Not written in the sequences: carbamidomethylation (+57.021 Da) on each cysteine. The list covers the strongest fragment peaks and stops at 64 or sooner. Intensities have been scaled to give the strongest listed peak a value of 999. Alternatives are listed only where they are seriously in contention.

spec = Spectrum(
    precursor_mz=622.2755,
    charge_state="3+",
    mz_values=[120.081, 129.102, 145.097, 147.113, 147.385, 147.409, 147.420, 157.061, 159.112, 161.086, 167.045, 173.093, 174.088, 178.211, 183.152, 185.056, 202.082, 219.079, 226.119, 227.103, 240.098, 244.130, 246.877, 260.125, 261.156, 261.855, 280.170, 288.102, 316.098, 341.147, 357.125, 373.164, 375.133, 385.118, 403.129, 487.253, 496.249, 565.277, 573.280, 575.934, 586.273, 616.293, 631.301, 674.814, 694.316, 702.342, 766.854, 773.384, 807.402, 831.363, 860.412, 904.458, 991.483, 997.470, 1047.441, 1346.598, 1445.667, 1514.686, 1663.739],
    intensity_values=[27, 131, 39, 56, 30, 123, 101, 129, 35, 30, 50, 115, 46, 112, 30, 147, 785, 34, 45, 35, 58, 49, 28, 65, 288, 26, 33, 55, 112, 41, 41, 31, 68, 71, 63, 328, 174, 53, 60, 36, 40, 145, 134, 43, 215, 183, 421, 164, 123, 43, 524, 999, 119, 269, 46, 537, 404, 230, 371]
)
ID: SNMSVDSFHSAAGSPENK
Est. probability: 99%
Chemical formula: C76H117N23O30S
Mass error: -0.6 ppm
Backbone bonds with an ion: 13 of 17
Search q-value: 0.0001
Species: Trichoplusia ni
Neutral mass: 1863.805 Da
Residues the ladder does not order: S1-N2, S7-F8, G13-S14, P15-E16
Assignments: {"y1": 147.11, "y2": 261.16, "y4": 487.25, "y4++": 244.13, "y6": 631.30, "y7": 702.34, "y8": 773.38, "y9": 860.41, "y10": 997.47, "y12++": 616.29, "y13": 1346.60, "y14": 1445.67, "y15++": 766.85, "y16": 1663.74, "b2": 202.08, "y1-H2O": 129.10, "y15-H2O": 1514.69, "b2-NH3": 185.06, "b3-NH3": 316.10, "b4-NH3": 403.13, "a2": 174.09, "internal MS": 219.08, "internal PE": 227.10, "internal PEN": 341.15, "immonium F": 120.08}

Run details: The study covers Spodoptera frugiperda and Trichoplusia ni. Conditions of this sample: strain: High Five; material: cells; extract: tryptic peptides, high pH reversed-phase prefractionated; method: MaxQuant Andromeda peak list, HCD FTMS. The protein sample was treated with trypsin for digestion. These are deconvoluted peaks, so an ion of higher charge, the precursor included, can appear at its 1+ m/z.